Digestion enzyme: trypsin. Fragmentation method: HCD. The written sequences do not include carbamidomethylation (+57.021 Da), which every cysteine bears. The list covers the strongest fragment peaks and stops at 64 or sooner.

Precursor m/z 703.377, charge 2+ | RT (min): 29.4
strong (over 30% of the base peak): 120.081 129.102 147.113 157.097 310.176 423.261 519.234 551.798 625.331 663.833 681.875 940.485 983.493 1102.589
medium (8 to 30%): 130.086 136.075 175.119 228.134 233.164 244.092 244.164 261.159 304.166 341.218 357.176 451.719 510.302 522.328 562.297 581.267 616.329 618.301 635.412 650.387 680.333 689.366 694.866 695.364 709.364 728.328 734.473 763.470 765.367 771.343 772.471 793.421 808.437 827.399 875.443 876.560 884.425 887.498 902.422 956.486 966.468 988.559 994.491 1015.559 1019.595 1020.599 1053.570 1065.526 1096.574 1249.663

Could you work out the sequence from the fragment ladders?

Converting the precursor at m/z 703.377 (2+) to neutral mass gives 1404.739 Da.

Series: y; read from: C-terminus; start: water plus a proton (19.018):
y1 147.113: +128.095 = K
y2 310.176: +163.063 = Y
y3 423.261: +113.085 = L/I
y4 522.328: +99.067 = V
y5 635.412: +113.084 = L/I
y6 772.471: +137.059 = H
y7 887.498: +115.027 = D
y8 1015.559: +128.061 = Q
y9 1102.589: +87.030 = S
y10 1249.663: +147.074 = F
From the last y ion up to MH+: 156.08 = perhaps R, or G + V (order unknown)

The b series is read from the N-terminus and starts from a proton (1.007):
b? 157.097: +156.090 = perhaps R, or G + V (order unknown)
b? 304.166: +147.069 = F
b? 771.343: +467.177 = an open gap
b? 884.425: +113.082 = L/I
b? 983.493: +99.068 = V
b? 1096.574: +113.081 = L/I
Subtract the last b ion from the whole peptide (MH+, less water): 291.16 = perhaps K + Y (order unknown)

These steps get as far as [156.090 Da]FSQDHLVLYK, leaving the gaps open. Mass does not tell L from I, so L stands for either.

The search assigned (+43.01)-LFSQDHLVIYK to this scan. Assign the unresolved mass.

(+43.01)-L accounts for the 156.090 gap (calc. 156.090).
Calculated mass 1404.740 Da; observed 1404.739 Da.

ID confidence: secure
Peak annotations:
120.08  F immonium
129.10  a1
130.09  y1-17
136.08  Y immonium
147.11  y1
157.10  b1
244.09  internal QD
304.17  b2
310.18  y2
423.26  y3
522.33  y4
551.80  y9(2+)
616.33  y10-18(2+)
625.33  y10(2+)
635.41  y5
694.87  prec-17(2+)
695.36  prec-17(2+) iso1
771.34  b6
772.47  y6
884.43  b7
887.50  y7
966.47  b8-17
983.49  b8
1015.56  y8
1096.57  b9
1102.59  y9
1249.66  y10